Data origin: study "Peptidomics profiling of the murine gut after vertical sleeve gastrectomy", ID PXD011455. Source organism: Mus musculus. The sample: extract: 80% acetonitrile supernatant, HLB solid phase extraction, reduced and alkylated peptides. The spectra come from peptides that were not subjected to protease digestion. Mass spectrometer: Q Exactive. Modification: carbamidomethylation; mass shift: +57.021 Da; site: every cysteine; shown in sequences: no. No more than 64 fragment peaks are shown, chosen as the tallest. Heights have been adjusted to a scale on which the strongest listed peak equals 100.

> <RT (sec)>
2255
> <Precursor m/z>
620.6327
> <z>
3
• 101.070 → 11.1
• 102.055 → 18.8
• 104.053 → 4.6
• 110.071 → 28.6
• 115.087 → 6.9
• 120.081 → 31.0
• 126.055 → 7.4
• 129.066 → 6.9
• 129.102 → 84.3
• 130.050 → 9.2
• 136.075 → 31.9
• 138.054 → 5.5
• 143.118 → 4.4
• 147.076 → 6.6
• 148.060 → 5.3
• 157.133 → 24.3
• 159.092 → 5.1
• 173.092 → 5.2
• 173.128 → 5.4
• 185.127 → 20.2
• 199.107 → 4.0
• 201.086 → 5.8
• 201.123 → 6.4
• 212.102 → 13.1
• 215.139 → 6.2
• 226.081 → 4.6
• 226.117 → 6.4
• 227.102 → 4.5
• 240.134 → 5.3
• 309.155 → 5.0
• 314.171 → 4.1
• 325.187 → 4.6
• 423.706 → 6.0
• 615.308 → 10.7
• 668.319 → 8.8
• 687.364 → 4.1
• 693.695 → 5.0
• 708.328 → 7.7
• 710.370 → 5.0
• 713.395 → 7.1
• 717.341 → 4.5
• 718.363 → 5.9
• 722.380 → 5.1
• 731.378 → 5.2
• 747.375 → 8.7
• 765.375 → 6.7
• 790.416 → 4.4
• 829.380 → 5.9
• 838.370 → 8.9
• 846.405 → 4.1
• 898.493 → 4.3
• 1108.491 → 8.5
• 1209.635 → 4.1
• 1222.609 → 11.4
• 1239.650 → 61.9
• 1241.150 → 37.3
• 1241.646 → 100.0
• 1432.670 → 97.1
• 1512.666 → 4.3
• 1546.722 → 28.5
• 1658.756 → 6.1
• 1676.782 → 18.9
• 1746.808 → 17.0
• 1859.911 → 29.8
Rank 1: LAENPNLFDDRENKGQ (0.99)
Theoretical neutral mass: 1858.8810 Da
Share of listed intensity explained: 35%
Backbone bonds with an ion: 9 of 15
Source protein: Proline-rich protein 15-like protein (Prr15l, Q8JZM2)
Neutral mass: 1858.876 Da
Fragment annotation: 101.070 -> Q immonium; 102.055 -> E immonium; 120.081 -> F immonium; 129.066 -> y1-18; 130.050 -> y1-17; 147.076 -> y1; 157.133 -> a2; 185.127 -> b2; 314.171 -> b3; 325.187 -> int PNL; 423.706 -> y7^2; 668.319 -> y11^2; 708.328 -> y12-17^2; 731.378 -> y6; 829.380 -> y7-17; 846.405 -> y7; 1108.491 -> y9; 1432.670 -> y12; 1546.722 -> y13; 1658.756 -> y14-17; 1746.808 -> y15